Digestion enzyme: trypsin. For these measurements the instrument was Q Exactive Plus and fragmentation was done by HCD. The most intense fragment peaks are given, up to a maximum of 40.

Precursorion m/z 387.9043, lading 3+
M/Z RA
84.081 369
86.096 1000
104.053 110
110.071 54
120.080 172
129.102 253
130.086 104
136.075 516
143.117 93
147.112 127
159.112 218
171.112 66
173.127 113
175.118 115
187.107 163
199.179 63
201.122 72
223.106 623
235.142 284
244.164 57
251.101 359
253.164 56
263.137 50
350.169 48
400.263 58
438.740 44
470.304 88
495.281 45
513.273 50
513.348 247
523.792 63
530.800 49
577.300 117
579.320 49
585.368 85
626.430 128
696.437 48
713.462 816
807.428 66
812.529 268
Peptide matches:
#1 VSYVSIIRPK: 99%
Chemical formula: C54H92N14O14
Calculated monoisotopic mass: 1160.6917 Da
Error: -0.6 ppm
Intensity explained: 82%
Bonds covered: 8 of 9
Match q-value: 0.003
Order not shown by the fragments: V1-S2
Fragment matches:
- 84.081: immonium K-NH3
- 86.096: immonium L/I
- 129.102: y1-H2O+
- 130.086: y1-NH3+
- 136.075: immonium Y
- 147.112: y1+
- 159.112: a2+
- 173.127: int SI-CO
- 187.107: b2+
- 201.122: int SI
- 223.106: int SY-CO
- 235.142: int YV-CO
- 244.164: y2+
- 251.101: int SY
- 263.137: int YV
- 350.169: b3+
- 400.263: y3+
- 470.304: int SIIR
- 513.348: y4+
- 626.430: y5+
- 696.437: y6-NH3+
- 713.462: y6+
- 812.529: y7+